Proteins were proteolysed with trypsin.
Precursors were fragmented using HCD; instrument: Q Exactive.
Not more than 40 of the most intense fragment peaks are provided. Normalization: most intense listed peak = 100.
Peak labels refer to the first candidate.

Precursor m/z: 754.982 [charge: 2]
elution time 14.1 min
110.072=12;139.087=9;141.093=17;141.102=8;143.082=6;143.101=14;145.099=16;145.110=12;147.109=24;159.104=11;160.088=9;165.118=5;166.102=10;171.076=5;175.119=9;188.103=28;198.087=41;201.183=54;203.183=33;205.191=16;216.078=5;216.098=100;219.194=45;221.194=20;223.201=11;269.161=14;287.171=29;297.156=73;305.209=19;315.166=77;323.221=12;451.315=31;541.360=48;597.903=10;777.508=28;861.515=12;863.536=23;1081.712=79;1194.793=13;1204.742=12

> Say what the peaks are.
188.103 a2
198.087 b2-H2O
216.098 b2
287.171 a3
297.156 b3-H2O
305.209 tag ion
315.166 b3
451.315 y1
541.360 y4++
597.903 y5++
1081.712 y4
1194.793 y5

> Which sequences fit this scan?
NTVIPTK[iTRAQ8plex]K[iTRAQ8plex]
Confidence: 0.95

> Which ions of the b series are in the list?
b2 and b3.